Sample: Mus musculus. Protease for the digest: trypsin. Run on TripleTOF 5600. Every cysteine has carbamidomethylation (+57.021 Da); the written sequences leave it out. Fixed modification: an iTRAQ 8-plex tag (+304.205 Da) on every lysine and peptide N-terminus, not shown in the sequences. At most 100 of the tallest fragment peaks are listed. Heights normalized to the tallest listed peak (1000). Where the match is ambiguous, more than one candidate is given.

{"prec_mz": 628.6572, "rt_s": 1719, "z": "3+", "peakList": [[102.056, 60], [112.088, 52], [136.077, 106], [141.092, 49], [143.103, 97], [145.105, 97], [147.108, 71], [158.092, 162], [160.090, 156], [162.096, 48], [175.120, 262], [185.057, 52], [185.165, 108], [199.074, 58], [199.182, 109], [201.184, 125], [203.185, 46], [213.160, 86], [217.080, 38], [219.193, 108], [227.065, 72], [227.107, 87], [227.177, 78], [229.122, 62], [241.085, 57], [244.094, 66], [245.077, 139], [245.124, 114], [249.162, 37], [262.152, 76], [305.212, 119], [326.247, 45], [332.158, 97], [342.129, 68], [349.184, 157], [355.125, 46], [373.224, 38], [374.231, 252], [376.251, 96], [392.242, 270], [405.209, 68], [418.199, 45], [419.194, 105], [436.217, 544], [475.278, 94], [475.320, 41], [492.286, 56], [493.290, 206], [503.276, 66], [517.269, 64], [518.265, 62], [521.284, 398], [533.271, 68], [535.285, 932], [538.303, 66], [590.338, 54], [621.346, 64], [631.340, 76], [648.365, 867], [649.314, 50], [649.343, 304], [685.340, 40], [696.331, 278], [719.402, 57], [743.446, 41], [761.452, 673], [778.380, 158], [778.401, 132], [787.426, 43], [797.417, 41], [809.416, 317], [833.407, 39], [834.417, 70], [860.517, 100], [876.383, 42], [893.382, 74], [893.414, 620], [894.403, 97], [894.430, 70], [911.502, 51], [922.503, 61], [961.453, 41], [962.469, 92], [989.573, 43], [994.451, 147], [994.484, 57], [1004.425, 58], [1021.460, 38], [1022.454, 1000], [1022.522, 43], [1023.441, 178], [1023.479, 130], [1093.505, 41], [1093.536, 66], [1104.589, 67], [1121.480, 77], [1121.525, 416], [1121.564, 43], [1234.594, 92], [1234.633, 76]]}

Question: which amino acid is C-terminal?
Arginine (R).

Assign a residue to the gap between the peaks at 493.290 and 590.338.
Gap 97.048: proline (P), residue mass 97.053.

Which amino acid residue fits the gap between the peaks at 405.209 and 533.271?
The match is glutamine (Q): gap 128.062, residue mass 128.059.

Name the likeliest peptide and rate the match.
STPEDQILYQTER - 99%

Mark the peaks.
175.120: y1; 405.209: y3; 533.271: y4; 696.331: y5; 809.416: y6; 922.503: y7; 392.242: b1; 493.290: b2; 590.338: b3; 834.417: b5; 962.469: b6; 158.092: y1-NH3; 517.269: y8-NH3++; 475.278: b2-H2O; 102.056: immonium E; 112.088: immonium R-NH3; 136.077: immonium Y; 305.212: cleaved tag

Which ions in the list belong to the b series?
b1, b2, b3, b5 and b6.

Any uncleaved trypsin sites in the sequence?
No missed cleavages.

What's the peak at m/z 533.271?
Ion: y4. m/z: 533.271. Corresponds to the last 4 residues (QTER), charge 1+.